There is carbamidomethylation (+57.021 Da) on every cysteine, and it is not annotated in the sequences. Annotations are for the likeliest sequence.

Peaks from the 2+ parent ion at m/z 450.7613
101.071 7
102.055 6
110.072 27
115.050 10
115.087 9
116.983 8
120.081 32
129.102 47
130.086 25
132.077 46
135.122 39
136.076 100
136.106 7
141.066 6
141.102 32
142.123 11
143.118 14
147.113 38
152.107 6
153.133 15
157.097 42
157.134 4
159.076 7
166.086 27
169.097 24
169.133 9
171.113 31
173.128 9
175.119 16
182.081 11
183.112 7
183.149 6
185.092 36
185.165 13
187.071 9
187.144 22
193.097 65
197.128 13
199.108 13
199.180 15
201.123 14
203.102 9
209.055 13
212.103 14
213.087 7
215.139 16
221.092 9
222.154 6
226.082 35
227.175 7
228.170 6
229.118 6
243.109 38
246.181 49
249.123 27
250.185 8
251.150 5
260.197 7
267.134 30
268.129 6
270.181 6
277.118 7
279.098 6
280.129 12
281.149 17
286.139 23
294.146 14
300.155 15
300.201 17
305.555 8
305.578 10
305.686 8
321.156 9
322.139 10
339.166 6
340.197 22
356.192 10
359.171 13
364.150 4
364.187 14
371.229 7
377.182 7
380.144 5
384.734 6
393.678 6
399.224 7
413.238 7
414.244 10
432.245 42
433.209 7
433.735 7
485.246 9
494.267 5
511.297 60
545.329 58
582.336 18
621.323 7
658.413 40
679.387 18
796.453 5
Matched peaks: y1 +K (147.113), y2 +V (246.181), y4 +GE (432.245), y5 +L (545.329), y6 +L (658.413), b2 +NQ (243.109), b3 +L (356.192), y1-H2O (129.102), y1-NH3 (130.086), y2-H2O (228.170), y7-H2O 2+ (384.734), b2-NH3 (226.082), b3-NH3 (339.166), internal GEV-H2O (268.129), internal GEV (286.139), internal LGE (300.155), internal LGEV (399.224), internal LLGE (413.238), Imm-Q (101.071), Imm-E (102.055)
Candidate peptides:
- NQLLGEVK, very strong
Mods: none | Formula: C39H69N11O13 | Monoisotopic mass: 899.5076 Da | Share of listed intensity explained: 27% | Bond coverage: 5 of 7 | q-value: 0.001 | Taxon: Mus musculus | Cleavage: one end was not made by the enzyme | Residues whose order the peaks leave open: N1-Q2, G5-E6

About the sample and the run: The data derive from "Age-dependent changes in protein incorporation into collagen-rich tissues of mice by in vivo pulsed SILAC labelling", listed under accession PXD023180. This one is from Mus musculus. Experimental condition: treatment: pulsed SILAC heavy lysine diet. Peptides were generated by digestion with trypsin. Frag. method: HCD.